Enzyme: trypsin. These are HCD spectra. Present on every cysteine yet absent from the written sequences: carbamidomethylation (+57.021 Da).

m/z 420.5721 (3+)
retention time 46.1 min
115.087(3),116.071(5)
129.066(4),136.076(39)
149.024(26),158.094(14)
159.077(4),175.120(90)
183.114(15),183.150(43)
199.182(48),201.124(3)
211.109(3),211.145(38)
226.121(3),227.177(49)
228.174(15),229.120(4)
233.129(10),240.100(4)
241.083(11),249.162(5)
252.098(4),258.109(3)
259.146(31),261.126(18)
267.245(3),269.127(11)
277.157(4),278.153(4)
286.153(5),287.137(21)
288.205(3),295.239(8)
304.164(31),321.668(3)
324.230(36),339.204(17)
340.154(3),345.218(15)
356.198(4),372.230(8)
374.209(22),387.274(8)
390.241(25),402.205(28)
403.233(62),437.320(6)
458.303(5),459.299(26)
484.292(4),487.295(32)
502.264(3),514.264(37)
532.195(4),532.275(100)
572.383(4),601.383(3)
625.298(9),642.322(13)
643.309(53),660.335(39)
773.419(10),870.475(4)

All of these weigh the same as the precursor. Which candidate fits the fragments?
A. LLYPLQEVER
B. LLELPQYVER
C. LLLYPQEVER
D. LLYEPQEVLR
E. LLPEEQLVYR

A.

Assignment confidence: 99%
Peak assignments: immonium Y (136.076), y1-NH3 (158.094), y1 (175.120), internal-PL-CO (183.150), a2 (199.182), internal-EV-CO (201.124), internal-EV-H2O (211.109), internal-PL (211.145), b2 (227.177), internal-EV (229.120), internal-YP-CO (233.129), internal-QE-H2O (240.100), internal-LY-CO (249.162), internal-QE (258.109), internal-YP (261.126), internal-LY (277.157), y2-H2O (286.153), y2-NH3 (287.137), y2 (304.164), y5-H2O++ (321.668), internal-PLQ (339.204), b3-H2O (372.230), internal-LYP (374.209), b3 (390.241), y3 (403.233), a4 (459.299), b4 (487.295), y4-H2O (514.264), y4 (532.275), y5-H2O (642.322), y5-NH3 (643.309), y5 (660.335), y6 (773.419), y7 (870.475)